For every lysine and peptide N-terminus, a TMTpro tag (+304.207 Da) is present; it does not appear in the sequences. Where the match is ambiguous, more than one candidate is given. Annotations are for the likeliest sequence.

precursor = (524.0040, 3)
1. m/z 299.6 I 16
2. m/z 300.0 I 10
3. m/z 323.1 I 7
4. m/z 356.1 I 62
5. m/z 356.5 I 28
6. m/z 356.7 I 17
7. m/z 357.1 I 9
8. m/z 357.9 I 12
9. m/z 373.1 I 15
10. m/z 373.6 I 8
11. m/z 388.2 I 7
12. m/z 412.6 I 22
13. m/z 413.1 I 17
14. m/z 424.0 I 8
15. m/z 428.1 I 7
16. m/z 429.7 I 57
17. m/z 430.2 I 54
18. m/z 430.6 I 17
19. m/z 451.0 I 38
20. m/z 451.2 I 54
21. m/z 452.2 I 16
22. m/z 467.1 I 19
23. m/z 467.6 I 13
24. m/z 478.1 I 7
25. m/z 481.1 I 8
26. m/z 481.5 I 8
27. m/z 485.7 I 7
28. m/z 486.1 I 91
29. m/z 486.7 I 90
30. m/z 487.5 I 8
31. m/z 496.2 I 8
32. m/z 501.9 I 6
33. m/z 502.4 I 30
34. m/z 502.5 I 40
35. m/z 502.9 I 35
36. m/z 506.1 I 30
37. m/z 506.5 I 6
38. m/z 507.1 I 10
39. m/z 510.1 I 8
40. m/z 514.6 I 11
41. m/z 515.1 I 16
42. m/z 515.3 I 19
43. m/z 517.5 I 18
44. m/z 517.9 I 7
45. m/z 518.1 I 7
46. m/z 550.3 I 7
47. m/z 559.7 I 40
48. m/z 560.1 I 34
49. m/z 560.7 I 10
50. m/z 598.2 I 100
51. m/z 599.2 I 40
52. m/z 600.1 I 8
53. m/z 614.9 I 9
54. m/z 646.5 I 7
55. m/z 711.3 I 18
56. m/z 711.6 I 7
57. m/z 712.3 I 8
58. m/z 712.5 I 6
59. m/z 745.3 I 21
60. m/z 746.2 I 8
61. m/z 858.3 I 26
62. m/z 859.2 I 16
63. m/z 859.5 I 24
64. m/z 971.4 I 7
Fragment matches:
y1 +K 451.2
y2 +M(ox) 598.2
y2++ 299.6
y3 +L 711.3
y3++ 356.1
y4++ +L 412.6
b4 745.3
b4++ 373.1
b5 +L 858.3
b5++ 429.7
b6 +L 971.4
b6++ 486.1
b7++ +M(ox) 559.7
y1 iso1 452.2
y2 iso1 599.2
b4 iso1 746.2
b5 iso1 859.2
Assignment: IVEVLLM(ox)K via the M+1 peak (confidence 0.85) or another sequence or form (confidence 0.15)
PTMs: oxidation on M7
Elemental formula: C60[13C]14H131N11[15N]4O18S
Intensity explained: 44%
Bond coverage: 4 of 7
Measured neutral mass: 1568.990 Da (M+1 peak)
Residues the ladder does not order: I1-V4

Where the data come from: Organism: Homo sapiens. The sample: material: pluripotent stem cell chromatin; extract: anti-PCGF3+5 chromatin immunoprecipitation (RIME). The enzyme used for digestion was trypsin. MS instrument: Orbitrap Fusion Lumos | fragmentation: CID. Fragment tolerance: 0.5 m/z.